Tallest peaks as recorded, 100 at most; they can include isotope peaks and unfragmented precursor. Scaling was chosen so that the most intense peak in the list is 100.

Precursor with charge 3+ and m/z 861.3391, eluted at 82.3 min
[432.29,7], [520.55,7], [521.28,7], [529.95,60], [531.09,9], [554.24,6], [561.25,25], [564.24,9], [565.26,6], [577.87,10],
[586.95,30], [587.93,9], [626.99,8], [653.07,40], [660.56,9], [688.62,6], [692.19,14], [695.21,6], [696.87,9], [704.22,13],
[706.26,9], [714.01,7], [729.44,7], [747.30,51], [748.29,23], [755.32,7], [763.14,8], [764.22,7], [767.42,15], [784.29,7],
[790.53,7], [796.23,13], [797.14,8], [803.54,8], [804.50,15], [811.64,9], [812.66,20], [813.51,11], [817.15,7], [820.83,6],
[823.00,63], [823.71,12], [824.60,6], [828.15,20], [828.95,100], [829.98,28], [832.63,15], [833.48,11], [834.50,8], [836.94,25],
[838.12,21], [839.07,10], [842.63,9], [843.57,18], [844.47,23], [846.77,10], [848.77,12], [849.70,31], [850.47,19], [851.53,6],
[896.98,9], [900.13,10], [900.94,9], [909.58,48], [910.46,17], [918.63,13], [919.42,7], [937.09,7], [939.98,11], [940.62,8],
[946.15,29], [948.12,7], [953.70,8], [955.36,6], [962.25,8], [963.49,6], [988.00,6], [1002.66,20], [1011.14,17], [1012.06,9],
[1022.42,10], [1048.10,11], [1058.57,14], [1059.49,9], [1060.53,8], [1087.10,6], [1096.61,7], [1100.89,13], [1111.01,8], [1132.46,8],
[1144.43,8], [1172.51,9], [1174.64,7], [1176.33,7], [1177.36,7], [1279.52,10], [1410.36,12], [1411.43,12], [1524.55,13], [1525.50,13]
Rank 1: GDEDFQS(ph)DSDSFNPTLWEEQR (80%); alternatively GDEDFQSDS(ph)DSFNPTLWEEQR (15%); alternatively GDEDFQSDSDS(ph)FNPTLWEEQR (5%)
The site of the modification is ambiguous.
Protein: Leucine-rich repeat-containing protein 7 (Lrrc7, Q80TE7) | Position in protein: 433-453 | Protein's organism: Mus musculus | Precursor neutral mass: 2580.995 Da
Annotated peaks (top candidate):
| m/z | ion |
|---|---|
| 432.29 | y3 |
| 561.25 | y4 |
| 747.30 | y5 |
| 1058.57 | y8 |
| 529.95 | y8++ |
| 1172.51 | y9 |
| 586.95 | y9++ |
| 660.56 | y10++ |
| 704.22 | y11++ |
| 946.15 | y15++ |
| 564.24 | b5 |
| 692.19 | b6 |
| 1176.33 | b10 |
| 1410.36 | b12 |
| 1524.55 | b13 |
| 811.64 | b14++ |
| 918.63 | b16++ |
| 729.44 | y5-H2O |
| 896.98 | y15-H3PO4++ |
| 696.87 | b12-H2O++ |
| 714.01 | b13-H3PO4++ |
| 909.58 | b16-H2O++ |
| 828.95 | p-H3PO4+++ |
| 748.29 | y5 iso1 |
| 1059.49 | y8 iso1 |
| 1411.43 | b12 iso1 |
| 1525.50 | b13 iso1 |

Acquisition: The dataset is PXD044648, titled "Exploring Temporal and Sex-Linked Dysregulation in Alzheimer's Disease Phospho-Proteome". Sample source (organism): Mus musculus. Hippocampus lysed in 2% SDS with protease/phosphatase inhibitors, FASP digestion with LysC/trypsin, C18 desalting, TiO2 phosphopeptide enrichment; 300 ng injected, randomized; NanoAcquity UPLC with Orbitrap Elite LC-MS/MS. Conditions of this sample: material: hippocampus; time: 9 months of age; extract: TiO2-enriched phosphopeptides. Cleavage enzyme: trypsin. Acquisition: CID on LTQ Orbitrap Elite. The fragment scans are low resolution (about ±0.5 m/z).